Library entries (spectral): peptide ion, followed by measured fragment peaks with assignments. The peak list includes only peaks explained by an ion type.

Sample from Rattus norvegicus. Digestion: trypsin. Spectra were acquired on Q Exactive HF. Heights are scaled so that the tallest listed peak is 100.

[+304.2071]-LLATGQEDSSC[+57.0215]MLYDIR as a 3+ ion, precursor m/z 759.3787
141.066 3 int. TG-H2O
158.092 4 y1-NH3+
159.076 6 int. TG
175.119 27 y1+
186.087 14 int. GQ
203.066 3 int. DS
248.070 3 int. SC[+57.0215]
258.108 4 int. QE
271.176 5 y2-NH3+
287.135 6 int. TGQ
288.203 100 y2+
292.079 4 int. C[+57.0215]M
305.214 5 cleaved tag
390.303 9 a1+
392.182 3 int. LYD
403.230 18 y3+
405.162 3 int. C[+57.0215]ML
418.298 41 b1+
503.388 4 a2+
531.382 67 b2+
566.293 26 y4+
574.424 5 a3+
602.419 96 b3+
675.472 4 a4+
679.377 30 y5+
685.456 17 b4-H2O+
703.467 56 b4+
742.478 18 b5-H2O+
810.417 33 y6+
860.552 6 a6+
870.536 8 b6-H2O+
888.547 24 b6+
970.448 35 y7+
999.578 3 b7-H2O+
1017.589 17 b7+
1057.480 32 y8+
1114.605 4 b8-H2O+
1126.500 3 y9-H2O+
1132.617 8 b8+
1144.512 35 y9+
1219.648 8 b9+
1241.526 5 y10-H2O+
1259.540 36 y10+
1288.671 4 b10-H2O+
1370.570 6 y11-H2O+
1388.582 20 y11+
Probability correct: 99%

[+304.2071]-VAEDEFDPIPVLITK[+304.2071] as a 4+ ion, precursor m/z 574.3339
120.081 66 Imm-F
169.133 28 int. PV-CO
183.149 19 int. PI-CO
197.128 32 int. PV
201.087 3 int. AE
211.144 8 int. PI
213.087 5 int. DP
217.082 3 int. ED-CO
227.066 4 int. ED-H2O
245.077 11 int. ED
263.103 8 int. FD
305.214 7 cleaved tag
310.213 28 int. IPV
316.114 3 int. AED
326.171 4 int. DPI
360.155 4 int. FDP
376.288 6 a1+
404.283 32 b1+
407.265 5 int. PIPV
423.296 5 int. IPVL
451.320 48 y1+
475.320 31 b2+
520.349 5 int. PIPVL
534.357 4 y2-H2O+
552.367 100 y2+
576.368 4 a3+
604.362 32 b3+
647.442 4 y3-H2O+
665.452 37 y3+
701.381 3 b4-H2O+
719.390 60 b4+
760.525 5 y4-H2O+
778.536 28 y4+
820.437 9 a5+
830.420 4 b5-H2O+
848.432 63 b5+
877.603 5 y5+
956.646 6 y6-H2O+
974.656 33 y6+
995.500 8 b6+
1092.517 11 b7-H2O+
1110.527 37 b7+
1207.580 8 b8+
1302.655 3 b9-H2O+
1320.665 10 b9+
Probability correct: 99%